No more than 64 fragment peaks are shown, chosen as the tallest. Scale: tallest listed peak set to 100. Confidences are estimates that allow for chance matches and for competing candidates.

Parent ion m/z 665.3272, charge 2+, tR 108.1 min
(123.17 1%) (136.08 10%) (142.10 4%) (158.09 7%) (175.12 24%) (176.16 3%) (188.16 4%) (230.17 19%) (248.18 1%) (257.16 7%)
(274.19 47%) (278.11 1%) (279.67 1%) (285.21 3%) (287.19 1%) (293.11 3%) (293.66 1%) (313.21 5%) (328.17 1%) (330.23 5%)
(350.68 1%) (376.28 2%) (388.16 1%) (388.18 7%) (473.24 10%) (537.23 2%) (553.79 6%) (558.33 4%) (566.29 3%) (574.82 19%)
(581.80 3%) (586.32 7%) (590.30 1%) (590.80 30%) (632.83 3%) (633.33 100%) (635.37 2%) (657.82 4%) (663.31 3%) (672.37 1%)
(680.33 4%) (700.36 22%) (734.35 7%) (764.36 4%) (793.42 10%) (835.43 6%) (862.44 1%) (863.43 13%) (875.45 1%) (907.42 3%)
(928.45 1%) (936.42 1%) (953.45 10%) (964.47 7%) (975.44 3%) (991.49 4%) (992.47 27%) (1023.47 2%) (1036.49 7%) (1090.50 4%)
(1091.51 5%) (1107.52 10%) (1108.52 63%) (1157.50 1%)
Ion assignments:
136.08 immonium Y
158.09 y1-NH3
175.12 y1
230.17 cleaved tag
257.16 y2-NH3
274.19 y2
388.16 int C(+57.02)LN
473.24 b2-CH4SO
537.23 b2
566.29 y4
586.32 b3-CH4SO
633.33 parent-CH4SO 2+
663.31 y5-NH3
680.33 y5
700.36 b4-CH4SO
764.36 b4
793.42 y6
863.43 b5-CH4SO
936.42 y7-NH3
953.45 y7
992.47 b6-CH4SO
Peptide matches:
* (+229.16)-M(+15.99)C(+57.02)LNYEVR	99%
Formula: C53[13C]4H93N14[15N]O17S2; Mass error: -1.6 ppm; Cleavages seen: 6 of 7; From protein: Mucin-5AC (MUC5AC, P98088); Protein's organism: Homo sapiens

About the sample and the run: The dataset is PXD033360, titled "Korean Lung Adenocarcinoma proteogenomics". The specimen is from Homo sapiens. Recorded for this sample: material: lung tissue; clinical group: never-smoker lung adenocarcinoma without EGFR or ALK alteration; extract: tryptic peptides, high-pH reversed-phase fraction, global proteome; fraction: 24. The enzyme used for digestion was trypsin. Tandem mass spectra were obtained on Q Exactive by means of HCD fragmentation.